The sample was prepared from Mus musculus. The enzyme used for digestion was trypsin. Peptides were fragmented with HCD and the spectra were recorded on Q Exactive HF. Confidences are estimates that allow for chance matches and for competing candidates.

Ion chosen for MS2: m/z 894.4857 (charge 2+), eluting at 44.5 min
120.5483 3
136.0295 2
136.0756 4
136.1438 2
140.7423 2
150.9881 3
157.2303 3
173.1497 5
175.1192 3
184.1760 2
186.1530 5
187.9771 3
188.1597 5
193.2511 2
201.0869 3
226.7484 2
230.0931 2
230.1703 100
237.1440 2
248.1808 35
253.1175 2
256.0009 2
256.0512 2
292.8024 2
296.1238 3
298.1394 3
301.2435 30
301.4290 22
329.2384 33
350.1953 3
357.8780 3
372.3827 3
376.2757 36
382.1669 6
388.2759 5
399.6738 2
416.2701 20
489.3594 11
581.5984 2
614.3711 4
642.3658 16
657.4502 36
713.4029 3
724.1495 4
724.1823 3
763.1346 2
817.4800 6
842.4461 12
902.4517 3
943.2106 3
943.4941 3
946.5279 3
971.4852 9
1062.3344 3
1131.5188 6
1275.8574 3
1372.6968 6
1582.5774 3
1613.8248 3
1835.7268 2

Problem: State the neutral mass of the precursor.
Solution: The value is 1786.957 Da, the product of (m/z − 1.00728) and 2.

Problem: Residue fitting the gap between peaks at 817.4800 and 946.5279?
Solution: Observed difference: 129.0479. Matching residue: glutamate (E). Residue mass: 129.0426.

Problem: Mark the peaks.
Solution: {"376.2757": "y1", "489.3594": "y2", "657.4502": "y4", "817.4800": "y5", "946.5279": "y6", "1372.6968": "y10", "329.2384": "b1", "416.2701": "b2", "642.3658": "b4", "713.4029": "b5", "842.4461": "b6", "971.4852": "b7", "1131.5188": "b8", "301.2435": "a1", "388.2759": "a2", "614.3711": "a4", "943.4941": "a7", "201.0869": "internal EA", "298.1394": "internal PEA", "230.1703": "tag ion"}

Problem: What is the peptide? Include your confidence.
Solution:
#1 [TMT6plex]-VSPEAEEC[Carbamidomethyl]PALK[TMT6plex] (confident, 99%)

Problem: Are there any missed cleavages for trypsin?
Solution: None present.

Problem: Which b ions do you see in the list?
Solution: b1, b2, b4, b5, b6, b7 and b8.